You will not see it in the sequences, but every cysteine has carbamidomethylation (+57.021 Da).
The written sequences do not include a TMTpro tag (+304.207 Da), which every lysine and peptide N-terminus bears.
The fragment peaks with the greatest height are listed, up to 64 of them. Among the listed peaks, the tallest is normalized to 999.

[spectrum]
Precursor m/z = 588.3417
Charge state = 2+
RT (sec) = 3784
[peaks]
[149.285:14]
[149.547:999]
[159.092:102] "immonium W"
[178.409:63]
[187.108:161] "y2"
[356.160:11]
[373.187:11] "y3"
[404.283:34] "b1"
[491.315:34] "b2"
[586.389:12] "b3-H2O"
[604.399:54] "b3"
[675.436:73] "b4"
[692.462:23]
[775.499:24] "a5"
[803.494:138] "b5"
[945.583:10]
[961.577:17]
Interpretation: VSIAQWPA, 99%
PTMs: only the fixed ones; Elemental formula: C49[13C]7H87N11[15N]2O14; Theoretical neutral mass: 1174.6671 Da; Error: +1.5 ppm; Matched intensity: 36%; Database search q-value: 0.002; Protein: Lysine-specific demethylase 3B (KDM3B, Q7LBC6); Position in protein: 112-119; Observed mass: 1174.669 Da; Cleavage: one end was not made by the enzyme

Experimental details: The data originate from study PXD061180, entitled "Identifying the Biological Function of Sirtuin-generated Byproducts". The specimen is from Homo sapiens. Recorded for this sample: strain: HCT116; material: cell lysate; extract: soluble fraction after 48-58 °C heat gradient; multiplexed treatments: water control, O-acetyl-ADP-ribose, ADP-ribose, nicotinamide, NAD, AMP (1 mM each). The digest was prepared with trypsin. Peptides were fragmented with HCD and the spectra were recorded on Orbitrap Fusion Lumos.